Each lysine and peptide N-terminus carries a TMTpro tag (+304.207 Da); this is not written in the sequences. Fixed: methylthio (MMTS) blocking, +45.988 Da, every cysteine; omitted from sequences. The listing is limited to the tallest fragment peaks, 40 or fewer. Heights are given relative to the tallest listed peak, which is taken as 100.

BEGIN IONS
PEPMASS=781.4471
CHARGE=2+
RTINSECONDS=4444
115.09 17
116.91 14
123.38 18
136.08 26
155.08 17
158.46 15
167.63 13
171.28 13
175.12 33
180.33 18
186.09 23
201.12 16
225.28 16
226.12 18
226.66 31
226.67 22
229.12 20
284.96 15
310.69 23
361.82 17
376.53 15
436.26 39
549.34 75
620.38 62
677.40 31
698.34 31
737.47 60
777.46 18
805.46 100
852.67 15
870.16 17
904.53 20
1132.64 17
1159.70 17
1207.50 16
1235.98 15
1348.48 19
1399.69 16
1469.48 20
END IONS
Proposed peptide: MIAGQVLDINLA
Confidence: very high, 99%
PTMs: only the fixed ones; Calculated monoisotopic mass: 1560.8870 Da; Precursor error: -4.7 ppm; Backbone bonds with an ion: 7 of 11; Source protein: Heterogeneous nuclear ribonucleoproteins C1/C2 (HNRNPC, P07910); Specificity: one end was not made by the enzyme; Order not shown by the fragments: L7-D8, I9-A12
Ions assigned: 436.26 -> b1; 549.34 -> b2; 620.38 -> b3; 677.40 -> b4; 805.46 -> b5; 904.53 -> b6; 1132.64 -> b8; 777.46 -> a5

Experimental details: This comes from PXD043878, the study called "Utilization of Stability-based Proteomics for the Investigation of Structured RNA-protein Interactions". Origin (species): Homo sapiens. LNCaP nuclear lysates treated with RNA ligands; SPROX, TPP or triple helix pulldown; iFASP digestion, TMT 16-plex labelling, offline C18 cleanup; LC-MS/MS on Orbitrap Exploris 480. Sample details: strain: LNCaP; material: nuclear lysate. enzyme=trypsin. Instrument: Orbitrap Exploris 480; fragmentation: HCD.